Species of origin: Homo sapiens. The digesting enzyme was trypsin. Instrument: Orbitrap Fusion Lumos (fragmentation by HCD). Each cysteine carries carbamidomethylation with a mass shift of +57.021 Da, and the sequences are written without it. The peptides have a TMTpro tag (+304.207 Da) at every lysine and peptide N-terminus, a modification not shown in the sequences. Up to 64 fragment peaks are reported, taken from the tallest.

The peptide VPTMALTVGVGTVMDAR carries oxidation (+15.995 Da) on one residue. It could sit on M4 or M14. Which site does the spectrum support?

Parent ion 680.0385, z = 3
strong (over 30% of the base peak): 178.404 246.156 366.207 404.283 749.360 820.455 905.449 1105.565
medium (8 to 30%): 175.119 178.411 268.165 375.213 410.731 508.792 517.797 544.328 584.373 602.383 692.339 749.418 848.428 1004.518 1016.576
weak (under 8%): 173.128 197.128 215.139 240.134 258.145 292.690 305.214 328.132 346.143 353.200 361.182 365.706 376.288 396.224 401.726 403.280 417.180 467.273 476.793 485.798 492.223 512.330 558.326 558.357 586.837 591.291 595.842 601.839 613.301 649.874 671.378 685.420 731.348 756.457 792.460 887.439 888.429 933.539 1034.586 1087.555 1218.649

The modification is placed on M4, which gives VPTM(ox)ALTVGVGTVMDAR. Localization to M4 is in line with y7+ at 749.360, b5+ at 820.455 and y9+ at 905.449; localization to M14 is not.

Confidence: 0.99
Assigned peaks: 175.119: y1+ | 197.128: int. LT-H2O | 215.139: int. LT | 240.134: int. TVG-H2O | 246.156: y2+ | 258.145: int. TVG | 305.214: intact tag | 328.132: int. PTM(ox)-H2O | 346.143: int. PTM(ox) | 361.182: y3+ | 376.288: a1+ | 404.283: b1+ | 417.180: int. PTM(ox)A | 492.223: y4+ | 584.373: b3-H2O+ | 591.291: y5+ | 602.383: b3+ | 685.420: b4-CH4SO+ | 692.339: y6+ | 731.348: y7-H2O+ | 749.360: y7+ | 749.418: b4+ | 756.457: b5-CH4SO+ | 792.460: a5+ | 820.455: b5+ | 848.428: y8+ | 887.439: y9-H2O+ | 888.429: y9-NH3+ | 905.449: y9+ | 933.539: b6+ | 1004.518: y10+ | 1016.576: b7-H2O+ | 1034.586: b7+ | 1087.555: y11-H2O+ | 1105.565: y11+ | 1218.649: y12+